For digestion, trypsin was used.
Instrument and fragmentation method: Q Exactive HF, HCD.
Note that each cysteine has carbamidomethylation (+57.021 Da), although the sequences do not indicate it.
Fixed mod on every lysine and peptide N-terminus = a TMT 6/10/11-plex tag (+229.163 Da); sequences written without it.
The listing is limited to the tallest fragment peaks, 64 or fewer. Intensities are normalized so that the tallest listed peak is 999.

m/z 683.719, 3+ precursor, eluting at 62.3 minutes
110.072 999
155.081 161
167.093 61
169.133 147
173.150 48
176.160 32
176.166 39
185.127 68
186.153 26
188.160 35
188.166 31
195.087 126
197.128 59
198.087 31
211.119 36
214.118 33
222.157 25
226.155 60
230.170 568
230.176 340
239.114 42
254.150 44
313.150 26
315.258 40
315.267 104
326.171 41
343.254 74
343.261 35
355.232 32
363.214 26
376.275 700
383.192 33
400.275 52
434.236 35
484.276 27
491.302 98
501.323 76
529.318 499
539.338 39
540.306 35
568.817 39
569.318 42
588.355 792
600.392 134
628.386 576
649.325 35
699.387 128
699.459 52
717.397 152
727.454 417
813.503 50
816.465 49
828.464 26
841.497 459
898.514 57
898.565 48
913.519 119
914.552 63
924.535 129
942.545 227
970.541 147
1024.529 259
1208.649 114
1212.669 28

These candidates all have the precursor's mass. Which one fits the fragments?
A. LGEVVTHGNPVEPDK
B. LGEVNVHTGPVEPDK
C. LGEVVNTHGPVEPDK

C, that is, LGEVVNTHGPVEPDK. For the b and y ions, the match counts are 12 for A, 15 for B and 17 for C.

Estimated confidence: confident, 99%
Assigned peaks: 110.072 imm. H, 588.355 y3, 376.275 y1, 628.386 b4, 230.170 tag ion, 529.318 b3, 841.497 b6, 727.454 b5, 942.545 b7, 155.081 int. GP, 717.397 y4, 169.133 int. PV-CO, 970.541 y7, 600.392 a4, 924.535 b7-H2O, 699.387 y4-H2O, 195.087 int. HG, 913.519 y6, 1208.649 y9, 491.302 y2, 501.323 a3, 343.254 b1, 914.552 a7, 167.093 int. HG-CO, 197.128 int. PV, 699.459 a5, 400.275 b2, 813.503 a6, 816.465 y5, 254.150 int. GPV, 239.114 int. TH, 569.318 b9 2+ M+1, 326.171 int. PVE, 315.258 a1, 568.817 b9 2+, 211.119 int. TH-CO, 540.306 b8 2+, 383.192 int. GPVE, 214.118 int. VN